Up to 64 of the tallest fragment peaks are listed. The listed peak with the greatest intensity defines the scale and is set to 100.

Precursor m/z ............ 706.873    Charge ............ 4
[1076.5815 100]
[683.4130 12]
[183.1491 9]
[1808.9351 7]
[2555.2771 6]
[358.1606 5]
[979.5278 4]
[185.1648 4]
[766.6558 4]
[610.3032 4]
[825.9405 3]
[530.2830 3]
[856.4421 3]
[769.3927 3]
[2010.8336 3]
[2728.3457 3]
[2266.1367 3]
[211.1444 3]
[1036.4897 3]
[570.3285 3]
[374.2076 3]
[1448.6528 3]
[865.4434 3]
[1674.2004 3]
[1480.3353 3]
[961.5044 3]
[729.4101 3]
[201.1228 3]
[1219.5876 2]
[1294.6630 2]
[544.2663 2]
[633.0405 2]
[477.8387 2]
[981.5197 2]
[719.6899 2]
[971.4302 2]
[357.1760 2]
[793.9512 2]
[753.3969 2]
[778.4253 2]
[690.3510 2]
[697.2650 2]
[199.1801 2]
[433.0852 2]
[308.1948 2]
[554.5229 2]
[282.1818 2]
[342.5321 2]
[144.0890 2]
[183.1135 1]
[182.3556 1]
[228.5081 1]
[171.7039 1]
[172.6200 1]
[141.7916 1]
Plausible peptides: {"PLYPVIYDSNGVVLSMPPIINGNHSK": "probable, 90%"}
Chemical formula: C129H202N32O37S
Bond coverage: 10 of 25
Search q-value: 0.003
Source protein: Phenylalanine--tRNA ligase beta subunit (Farsb, Q9WUA2)
Protein positions: 218-243
Neutral mass: 2823.463 Da
Order not shown by the fragments: P1-L2, P4-V5, Y7-D8, S9-G11, V12-L14, S15-M16, P18-I19, I20-K26
Peak labels: 183.1135 int LS-H2O; 183.1491 a2; 201.1228 int LS; 211.1444 b2; 308.1948 int PPI; 374.2076 b3; 530.2830 y10-NH3^2; 570.3285 b5; 683.4130 b6; 769.3927 y7; 865.4434 y8-NH3; 961.5044 b8; 979.5278 y9; 1076.5815 y10; 1219.5876 b11; 1294.6630 y12

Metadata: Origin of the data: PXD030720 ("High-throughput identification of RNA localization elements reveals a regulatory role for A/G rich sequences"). Biological source: Mus musculus. Digestion was done with trypsin. MS instrument: Q Exactive HF. The peak lists were processed by MaxQuant, which moves fragments of known charge to their 1+ m/z.